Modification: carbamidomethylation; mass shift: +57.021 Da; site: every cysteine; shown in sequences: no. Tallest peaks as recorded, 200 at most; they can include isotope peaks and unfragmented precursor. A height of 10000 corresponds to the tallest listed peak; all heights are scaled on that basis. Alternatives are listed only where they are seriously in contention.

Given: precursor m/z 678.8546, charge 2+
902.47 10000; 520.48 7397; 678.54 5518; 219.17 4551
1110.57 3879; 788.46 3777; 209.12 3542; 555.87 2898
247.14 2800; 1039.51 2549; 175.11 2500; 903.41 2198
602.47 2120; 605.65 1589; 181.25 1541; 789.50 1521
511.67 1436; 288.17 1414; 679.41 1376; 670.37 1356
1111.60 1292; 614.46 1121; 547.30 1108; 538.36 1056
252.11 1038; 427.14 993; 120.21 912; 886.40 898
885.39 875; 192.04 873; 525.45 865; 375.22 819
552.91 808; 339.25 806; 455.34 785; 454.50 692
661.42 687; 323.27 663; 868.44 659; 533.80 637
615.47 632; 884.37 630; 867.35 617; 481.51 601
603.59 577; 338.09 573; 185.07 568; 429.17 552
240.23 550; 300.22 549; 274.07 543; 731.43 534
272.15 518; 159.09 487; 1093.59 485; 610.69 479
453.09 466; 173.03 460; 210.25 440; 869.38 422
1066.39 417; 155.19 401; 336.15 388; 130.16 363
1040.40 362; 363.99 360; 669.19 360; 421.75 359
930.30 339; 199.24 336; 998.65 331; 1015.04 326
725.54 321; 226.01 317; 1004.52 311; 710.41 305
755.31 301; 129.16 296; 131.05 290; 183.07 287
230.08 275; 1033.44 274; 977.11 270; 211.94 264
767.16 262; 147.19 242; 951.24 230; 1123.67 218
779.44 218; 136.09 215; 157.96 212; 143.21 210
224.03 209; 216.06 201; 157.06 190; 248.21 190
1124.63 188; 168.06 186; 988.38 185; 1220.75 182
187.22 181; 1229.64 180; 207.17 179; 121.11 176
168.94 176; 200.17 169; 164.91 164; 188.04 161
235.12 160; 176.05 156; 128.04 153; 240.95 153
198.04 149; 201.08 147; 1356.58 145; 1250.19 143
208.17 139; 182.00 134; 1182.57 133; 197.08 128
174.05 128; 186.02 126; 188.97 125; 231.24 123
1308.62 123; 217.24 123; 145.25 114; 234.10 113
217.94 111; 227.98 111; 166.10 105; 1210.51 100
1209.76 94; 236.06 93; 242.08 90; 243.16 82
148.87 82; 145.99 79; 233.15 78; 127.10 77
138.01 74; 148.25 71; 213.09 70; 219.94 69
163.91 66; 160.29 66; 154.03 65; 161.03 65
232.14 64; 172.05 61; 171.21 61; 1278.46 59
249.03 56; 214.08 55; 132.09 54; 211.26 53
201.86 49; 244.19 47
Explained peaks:
y1 175.11
y2 274.07
y3 375.22
y5 602.47
y6 731.43
y7 788.46
y8 902.47
y9 1039.51
y9++ 520.48
y10 1110.57
y10++ 555.87
y11++ 605.65
b2 247.14
b4 455.34
b7 755.31
b8 868.44
y8-H2O 884.37
y8-NH3 885.39
y10-NH3 1093.59
b3-H2O 300.22
a2 219.17
y5 13C 603.59
y7 13C 789.50
b8 13C 869.38
y8 13C 903.41
y9 13C 1040.40
y10 13C 1111.60
Peptide candidates:
1. FVAHNGEINTVR: secure
Elemental formula: C59H93N19O18
Calculated mass: 1355.6946 Da
Explained intensity: 52%
Bond coverage: 11 of 11
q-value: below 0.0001
Source protein: Ferredoxin-dependent glutamate synthase 1 (MSMEG_3225, A0QXA1)
Residues: 249-260
Species: Mycolicibacterium smegmatis

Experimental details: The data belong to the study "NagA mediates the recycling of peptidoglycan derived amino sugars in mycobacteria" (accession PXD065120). Organism: Mycolicibacterium smegmatis. Sample details: material: whole cells; medium: Middlebrook 7H9; time: mid-exponential phase (OD600 0.8); genotype: nagA deletion mutant. For digestion, trypsin was used. MS/MS acquired on Orbitrap Fusion. MS2 resolution: low (0.5 m/z tolerance).